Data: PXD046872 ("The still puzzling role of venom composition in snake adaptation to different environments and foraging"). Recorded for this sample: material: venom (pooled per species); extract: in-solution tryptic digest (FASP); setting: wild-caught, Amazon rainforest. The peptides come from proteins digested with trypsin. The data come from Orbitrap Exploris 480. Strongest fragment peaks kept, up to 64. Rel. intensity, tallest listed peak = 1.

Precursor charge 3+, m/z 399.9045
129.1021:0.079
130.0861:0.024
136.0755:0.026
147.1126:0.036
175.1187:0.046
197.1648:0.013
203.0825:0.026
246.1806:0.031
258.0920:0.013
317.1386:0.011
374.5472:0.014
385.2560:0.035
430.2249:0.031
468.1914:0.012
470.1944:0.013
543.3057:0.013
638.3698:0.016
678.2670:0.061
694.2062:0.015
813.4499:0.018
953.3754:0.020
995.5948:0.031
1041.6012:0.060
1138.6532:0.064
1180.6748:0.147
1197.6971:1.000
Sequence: RC(cam)LLNRPLR
Probability: 90%
Modified residues: carbamidomethylation on C2
Formula: C50H92N20O12S
Precursor mass error: -0.6 ppm
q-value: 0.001
Specificity: one end was not made by the enzyme
Annotated peaks: 175.1187 y1 | 385.2560 y3 | 1041.6012 y8 | 317.1386 b2 | 430.2249 b3 | 543.3057 b4 | 813.4499 b6 | 638.3698 y5-NH3 | 1197.6971 prec